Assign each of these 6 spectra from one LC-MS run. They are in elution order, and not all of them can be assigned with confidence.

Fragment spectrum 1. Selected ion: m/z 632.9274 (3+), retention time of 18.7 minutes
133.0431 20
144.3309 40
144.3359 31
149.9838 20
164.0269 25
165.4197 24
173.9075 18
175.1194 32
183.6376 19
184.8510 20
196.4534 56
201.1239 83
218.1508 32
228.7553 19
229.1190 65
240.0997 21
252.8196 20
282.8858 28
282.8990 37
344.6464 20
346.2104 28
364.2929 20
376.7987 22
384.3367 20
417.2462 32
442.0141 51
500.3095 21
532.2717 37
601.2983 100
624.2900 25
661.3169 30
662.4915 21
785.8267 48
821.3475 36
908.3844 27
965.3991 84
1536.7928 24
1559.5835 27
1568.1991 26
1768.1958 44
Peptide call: VEQDGM[Oxidation]QQGSC[Carbamidomethyl]EDAQAK
ID confidence: high
Alternatives: none in contention
Marked peaks:
133.0431 → C(cam) immonium
201.1239 → a2+
218.1508 → y2+
229.1190 → b2+
346.2104 → y3+
417.2462 → y4+
532.2717 → y5+
661.3169 → y6+
821.3475 → y7+
908.3844 → y8+
965.3991 → y9+

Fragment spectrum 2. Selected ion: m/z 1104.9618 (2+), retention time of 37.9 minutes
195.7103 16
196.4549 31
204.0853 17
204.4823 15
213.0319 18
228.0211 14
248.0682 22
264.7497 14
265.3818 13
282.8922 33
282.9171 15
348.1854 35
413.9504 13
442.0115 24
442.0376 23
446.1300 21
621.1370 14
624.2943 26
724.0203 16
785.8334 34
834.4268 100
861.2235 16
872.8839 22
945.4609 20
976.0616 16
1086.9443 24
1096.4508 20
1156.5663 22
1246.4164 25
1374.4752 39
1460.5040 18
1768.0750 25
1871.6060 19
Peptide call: SC[Carbamidomethyl]SEAGDDTEGHQPLFENSK at M+1
ID confidence: fairly high
Alternatives: none in contention
Marked peaks:
248.0682 → b2+
348.1854 → y3+
446.1300 → b4-H2O+
624.2943 → y5+
834.4268 → y7+
872.8839 → y16++
945.4609 → y8-NH3+
1156.5663 → y10+
1246.4164 → b12+
1374.4752 → b13+

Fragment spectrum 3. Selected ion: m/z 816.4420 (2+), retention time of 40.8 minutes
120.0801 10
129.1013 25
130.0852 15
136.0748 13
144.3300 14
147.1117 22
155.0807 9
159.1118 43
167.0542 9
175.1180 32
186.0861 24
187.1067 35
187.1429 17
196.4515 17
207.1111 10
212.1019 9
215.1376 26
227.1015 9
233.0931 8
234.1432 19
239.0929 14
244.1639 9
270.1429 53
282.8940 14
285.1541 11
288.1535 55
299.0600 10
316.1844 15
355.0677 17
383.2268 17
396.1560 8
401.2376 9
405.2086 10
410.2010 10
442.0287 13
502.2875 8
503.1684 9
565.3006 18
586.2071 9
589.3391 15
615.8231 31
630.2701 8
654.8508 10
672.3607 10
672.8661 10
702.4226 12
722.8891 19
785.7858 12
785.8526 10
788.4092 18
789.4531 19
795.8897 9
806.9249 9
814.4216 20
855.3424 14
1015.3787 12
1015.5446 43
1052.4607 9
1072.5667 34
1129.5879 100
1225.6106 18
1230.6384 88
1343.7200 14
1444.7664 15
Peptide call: SVTLTGGPESIQSAKR at M+1
ID confidence: high
Alternatives: none in contention
Marked peaks:
155.0807 → internal GP
159.1118 → a2+
175.1180 → y1+
187.1067 → b2+
187.1429 → internal TL-CO
212.1019 → internal GGP
215.1376 → internal TL
227.1015 → internal PE
270.1429 → b3-H2O+
288.1535 → b3+
316.1844 → internal TLT
383.2268 → b4-H2O+
401.2376 → b4+
502.2875 → b5+
565.3006 → y11++
589.3391 → y5+
615.8231 → y12++
672.3607 → y13++
672.8661 → y13++ isotope
702.4226 → y6+
722.8891 → y14++
789.4531 → y7+
806.9249 → precursor-H2O++
1015.5446 → y9+
1072.5667 → y10+
1129.5879 → y11+
1230.6384 → y12+
1343.7200 → y13+
1444.7664 → y14+

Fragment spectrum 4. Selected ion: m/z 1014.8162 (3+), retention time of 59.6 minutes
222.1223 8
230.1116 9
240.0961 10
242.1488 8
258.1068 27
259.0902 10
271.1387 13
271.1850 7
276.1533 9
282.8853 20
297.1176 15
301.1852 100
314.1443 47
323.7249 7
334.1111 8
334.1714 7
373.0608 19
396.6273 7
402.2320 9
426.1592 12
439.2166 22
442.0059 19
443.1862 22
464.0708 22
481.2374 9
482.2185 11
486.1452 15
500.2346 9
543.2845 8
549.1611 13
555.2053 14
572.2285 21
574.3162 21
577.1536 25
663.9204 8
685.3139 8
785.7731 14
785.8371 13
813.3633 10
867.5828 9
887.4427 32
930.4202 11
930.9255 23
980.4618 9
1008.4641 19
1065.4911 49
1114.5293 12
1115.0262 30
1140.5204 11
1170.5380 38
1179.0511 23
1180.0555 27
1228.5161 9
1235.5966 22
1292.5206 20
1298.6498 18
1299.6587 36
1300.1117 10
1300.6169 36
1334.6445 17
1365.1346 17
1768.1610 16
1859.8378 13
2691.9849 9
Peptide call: NAQEELQVNGVSTEEDGPEKPTDATTPGK at M+1
ID confidence: fairly high
Alternatives: none in contention
Marked peaks:
230.1116 → internal QE-CO
240.0961 → internal QE-H2O
242.1488 → internal LQ
258.1068 → internal QE
259.0902 → internal EE
271.1387 → internal VNG
297.1176 → b3-NH3+
301.1852 → y3+
314.1443 → b3+
402.2320 → y4+
426.1592 → b4-NH3+
443.1862 → b4+
500.2346 → internal QEEL
555.2053 → b5-NH3+
572.2285 → b5+
574.3162 → y6+
685.3139 → b6+
813.3633 → b7+
887.4427 → y9+
930.4202 → y18++
930.9255 → y18++ isotope
1008.4641 → y20++
1065.4911 → y21++
1115.0262 → y22++
1170.5380 → y23-NH3++
1179.0511 → y23++
1235.5966 → y24++
1298.6498 → y13+
1299.6587 → y13+ isotope
1300.1117 → y25++
1300.6169 → y25++ isotope
1859.8378 → y18+

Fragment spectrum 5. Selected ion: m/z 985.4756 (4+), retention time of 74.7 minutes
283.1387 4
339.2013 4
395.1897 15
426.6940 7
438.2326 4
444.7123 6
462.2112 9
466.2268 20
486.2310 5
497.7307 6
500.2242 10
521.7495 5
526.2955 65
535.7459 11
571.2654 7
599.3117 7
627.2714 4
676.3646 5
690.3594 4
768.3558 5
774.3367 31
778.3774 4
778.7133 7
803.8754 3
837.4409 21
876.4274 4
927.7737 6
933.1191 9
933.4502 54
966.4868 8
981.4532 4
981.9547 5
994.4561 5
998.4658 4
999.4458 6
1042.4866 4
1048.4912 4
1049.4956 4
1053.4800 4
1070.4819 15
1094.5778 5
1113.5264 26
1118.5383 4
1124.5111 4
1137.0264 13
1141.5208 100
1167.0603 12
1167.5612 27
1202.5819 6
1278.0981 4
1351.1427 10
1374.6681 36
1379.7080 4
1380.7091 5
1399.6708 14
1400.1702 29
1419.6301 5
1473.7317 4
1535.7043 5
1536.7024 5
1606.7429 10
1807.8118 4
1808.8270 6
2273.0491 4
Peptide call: FPEREDPQAAPPAEAPIQENGEAN[Deamidated]GEVKEPVDPNAPK
ID confidence: medium
Alternatives: FPEREDPQAAPPAEAPIQEN[Deamidated]GEANGEVKEPVDPNAPK [very low]
Localization is not certain.
Marked peaks (top candidate):
283.1387 → internal PNA
339.2013 → internal PIQ
395.1897 → internal PPAE
466.2268 → internal PPAEA
500.2242 → b8++
526.2955 → y5+
535.7459 → b9++
571.2654 → b10++
627.2714 → internal PERED
690.3594 → y13++
768.3558 → b14++
774.3367 → b6+
778.3774 → y22+++
778.7133 → y22+++ isotope
803.8754 → b15++
837.4409 → y8+
876.4274 → y17++
933.4502 → y18++
966.4868 → y9+
999.4458 → b8+
1042.4866 → a9+
1053.4800 → y20-NH3++
1070.4819 → b9+
1094.5778 → y10+
1113.5264 → a10+
1118.5383 → y21++
1141.5208 → b10+
1167.0603 → y22++
1167.5612 → y22++ isotope
1202.5819 → y23++
1351.1427 → y26++
1379.7080 → y13+
1380.7091 → y13+ isotope
1399.6708 → y27++
1400.1702 → y27++ isotope
1535.7043 → b14+
1536.7024 → b14+ isotope
1606.7429 → b15+

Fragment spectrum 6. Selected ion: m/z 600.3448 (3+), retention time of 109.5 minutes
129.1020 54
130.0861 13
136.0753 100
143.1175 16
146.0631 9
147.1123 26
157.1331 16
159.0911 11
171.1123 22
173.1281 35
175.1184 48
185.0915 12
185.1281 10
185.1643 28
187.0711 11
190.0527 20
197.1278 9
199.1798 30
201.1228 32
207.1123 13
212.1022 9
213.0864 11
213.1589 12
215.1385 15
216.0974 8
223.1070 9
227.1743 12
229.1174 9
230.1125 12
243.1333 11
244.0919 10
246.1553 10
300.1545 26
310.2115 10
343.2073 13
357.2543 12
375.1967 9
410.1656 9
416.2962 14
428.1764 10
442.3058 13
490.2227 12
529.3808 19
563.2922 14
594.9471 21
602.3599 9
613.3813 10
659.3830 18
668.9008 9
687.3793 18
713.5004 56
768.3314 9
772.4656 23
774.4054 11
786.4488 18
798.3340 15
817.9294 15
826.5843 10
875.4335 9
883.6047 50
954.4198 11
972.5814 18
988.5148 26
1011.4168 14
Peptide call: QTNTQADGVGIIALLKR at M+1
ID confidence: high
Alternatives: none in contention
Marked peaks:
175.1184 → y1+
212.1022 → b2-H2O+
213.0864 → b2-NH3+
230.1125 → b2+
244.0919 → internal ADG
357.2543 → y6++
416.2962 → y3+
428.1764 → b4-NH3+
442.3058 → y8++
529.3808 → y4+
613.3813 → y12++
668.9008 → y13-NH3++
713.5004 → y6+
798.3340 → b8-H2O+
826.5843 → y7+
883.6047 → y8+
954.4198 → b10-H2O+

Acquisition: Source organism: Sparus aurata. The sample: material: skin mucus; treatment: hypoxia. Peptides were produced with trypsin as the protease. Recorded on Q Exactive.